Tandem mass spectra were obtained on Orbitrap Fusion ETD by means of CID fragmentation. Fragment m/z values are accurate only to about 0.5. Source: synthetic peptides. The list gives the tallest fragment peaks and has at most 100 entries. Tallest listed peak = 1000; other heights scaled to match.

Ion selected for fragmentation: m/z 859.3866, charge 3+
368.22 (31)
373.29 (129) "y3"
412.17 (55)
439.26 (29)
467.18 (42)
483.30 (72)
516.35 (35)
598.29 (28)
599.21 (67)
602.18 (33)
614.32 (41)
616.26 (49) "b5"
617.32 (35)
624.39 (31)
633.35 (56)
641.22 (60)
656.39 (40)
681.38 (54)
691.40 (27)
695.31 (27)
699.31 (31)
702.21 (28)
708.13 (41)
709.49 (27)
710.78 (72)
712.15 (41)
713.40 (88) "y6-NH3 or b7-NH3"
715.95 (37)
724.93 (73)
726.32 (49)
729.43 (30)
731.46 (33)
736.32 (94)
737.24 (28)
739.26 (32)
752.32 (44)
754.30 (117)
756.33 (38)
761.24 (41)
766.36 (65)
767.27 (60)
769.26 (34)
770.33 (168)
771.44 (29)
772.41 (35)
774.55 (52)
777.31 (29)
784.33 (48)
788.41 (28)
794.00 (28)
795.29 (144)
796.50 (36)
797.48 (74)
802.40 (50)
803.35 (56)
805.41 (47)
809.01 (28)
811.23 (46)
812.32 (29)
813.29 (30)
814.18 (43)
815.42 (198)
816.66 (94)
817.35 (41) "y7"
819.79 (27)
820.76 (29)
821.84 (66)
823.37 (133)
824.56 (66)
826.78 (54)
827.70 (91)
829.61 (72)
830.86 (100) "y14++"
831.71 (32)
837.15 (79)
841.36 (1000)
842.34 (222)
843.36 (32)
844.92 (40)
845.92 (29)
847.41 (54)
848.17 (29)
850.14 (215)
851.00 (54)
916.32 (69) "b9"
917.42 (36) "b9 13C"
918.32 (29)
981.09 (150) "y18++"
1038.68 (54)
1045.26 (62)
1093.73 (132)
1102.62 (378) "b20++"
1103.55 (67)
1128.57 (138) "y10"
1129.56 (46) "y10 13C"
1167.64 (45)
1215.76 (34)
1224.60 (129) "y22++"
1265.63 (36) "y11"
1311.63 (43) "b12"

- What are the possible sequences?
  {"KNEEDGGADEHEHPLTSELDPEK": "secure, 99%"}